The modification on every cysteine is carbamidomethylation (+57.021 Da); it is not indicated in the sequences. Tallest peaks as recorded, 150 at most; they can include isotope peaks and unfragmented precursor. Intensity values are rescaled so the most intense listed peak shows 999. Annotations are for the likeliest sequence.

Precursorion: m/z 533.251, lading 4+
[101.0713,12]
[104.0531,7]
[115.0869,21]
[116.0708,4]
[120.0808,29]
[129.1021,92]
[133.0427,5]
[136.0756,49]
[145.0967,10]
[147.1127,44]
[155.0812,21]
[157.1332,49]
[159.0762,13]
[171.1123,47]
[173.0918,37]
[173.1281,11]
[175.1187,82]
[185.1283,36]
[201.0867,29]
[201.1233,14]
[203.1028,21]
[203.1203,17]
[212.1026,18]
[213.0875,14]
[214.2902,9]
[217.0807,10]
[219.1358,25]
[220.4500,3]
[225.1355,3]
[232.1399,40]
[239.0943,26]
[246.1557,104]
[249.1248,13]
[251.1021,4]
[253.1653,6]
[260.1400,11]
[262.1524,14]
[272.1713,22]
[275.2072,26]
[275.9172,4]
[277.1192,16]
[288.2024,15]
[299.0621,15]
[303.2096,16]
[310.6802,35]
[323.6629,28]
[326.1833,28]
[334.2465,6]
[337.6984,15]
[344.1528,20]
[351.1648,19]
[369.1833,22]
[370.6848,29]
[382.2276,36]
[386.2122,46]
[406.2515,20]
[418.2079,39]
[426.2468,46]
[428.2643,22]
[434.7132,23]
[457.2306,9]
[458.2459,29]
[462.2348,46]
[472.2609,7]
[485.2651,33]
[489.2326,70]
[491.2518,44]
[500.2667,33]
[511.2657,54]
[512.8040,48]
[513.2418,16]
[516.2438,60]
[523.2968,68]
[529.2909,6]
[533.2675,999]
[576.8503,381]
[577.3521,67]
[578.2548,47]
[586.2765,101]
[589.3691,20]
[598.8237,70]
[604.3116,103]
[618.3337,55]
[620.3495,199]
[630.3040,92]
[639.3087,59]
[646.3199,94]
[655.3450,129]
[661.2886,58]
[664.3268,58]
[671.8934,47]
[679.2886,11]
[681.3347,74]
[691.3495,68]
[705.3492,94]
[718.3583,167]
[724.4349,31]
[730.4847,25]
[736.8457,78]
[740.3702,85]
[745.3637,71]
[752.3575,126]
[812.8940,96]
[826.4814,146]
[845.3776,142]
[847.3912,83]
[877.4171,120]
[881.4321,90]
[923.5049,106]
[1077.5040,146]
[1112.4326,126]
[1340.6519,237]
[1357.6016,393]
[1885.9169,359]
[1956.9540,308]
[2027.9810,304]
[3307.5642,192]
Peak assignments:
* 147.1127 = y1
* 275.2072 = y2
* 406.2515 = y3
* 664.3268 = y5
* 513.2418 = y8 2+
* 736.8457 = y11 2+
* 185.1283 = b2
* 489.2326 = b8 2+
* 129.1021 = y1-H2O
* 646.3199 = y5-H2O
* 323.6629 = y5-H2O 2+
* 157.1332 = a2
* 101.0713 = immonium Q
* 104.0531 = immonium M
* 136.0756 = immonium Y
Peptide: IAEQSERYQDM[Oxidation]VEEMKK (prob. 0.90)
Formula: C88H144N24O33S2
Backbone bonds with an ion: 8 of 16
From protein: 14-3-3-like protein (erb14, Q7X7A7)
Protein positions: 16-32
Taxon: Chlamydomonas reinhardtii
Observed mass: 2128.975 Da
Stretches of unproven order: I1-A2, E3-E6, R7-Y8, D10-V12

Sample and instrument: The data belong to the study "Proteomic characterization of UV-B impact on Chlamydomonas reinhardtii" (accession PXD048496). Sample from Chlamydomonas reinhardtii. Cells disrupted with glass beads; membrane-enriched pellet solubilized in SDS/Laemmli, stacked in NuPAGE gel, in-gel trypsin digestion; nanoLC-MS/MS on a C18 column with 120-min gradient, Q Exactive HF, label-free. Recorded for this sample: material: cells, membrane-enriched pellet; treatment: UV-B; time: 16 h; medium: High Salt Medium. Digestion enzyme: trypsin. Instrument for these spectra: Q Exactive HF.